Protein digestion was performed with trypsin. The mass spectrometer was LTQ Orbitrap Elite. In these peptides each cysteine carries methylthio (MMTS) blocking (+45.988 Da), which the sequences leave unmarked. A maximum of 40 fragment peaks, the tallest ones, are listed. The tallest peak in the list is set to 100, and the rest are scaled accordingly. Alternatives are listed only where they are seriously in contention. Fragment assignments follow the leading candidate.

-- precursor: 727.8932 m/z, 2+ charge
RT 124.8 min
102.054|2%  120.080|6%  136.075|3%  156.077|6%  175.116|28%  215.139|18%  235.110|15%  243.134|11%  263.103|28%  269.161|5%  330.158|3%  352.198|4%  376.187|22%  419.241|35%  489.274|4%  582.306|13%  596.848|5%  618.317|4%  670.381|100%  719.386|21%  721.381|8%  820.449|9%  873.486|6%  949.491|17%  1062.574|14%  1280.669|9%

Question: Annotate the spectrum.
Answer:
670.38  y10^2
419.24  y6^2
263.10  b2
376.19  b3
719.39  p-NH3^2
215.14  LE-CO internal
949.49  y7-NH3
235.11  a2
1062.57  y8-NH3
582.31  y4
243.13  LE internal
820.45  y6-NH3
1280.67  b10
721.38  y5-NH3
873.49  b7
120.08  imm. F
596.85  y9^2
489.27  b4
618.32  b5
136.08  imm. Y
102.05  imm. E

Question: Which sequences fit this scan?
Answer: DFLLEVRPYFR (prob. 99%)

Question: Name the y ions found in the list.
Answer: y4, y6, y9 and y10.

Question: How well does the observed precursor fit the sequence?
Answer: Calc. m/z 727.8932, error 0.0 ppm.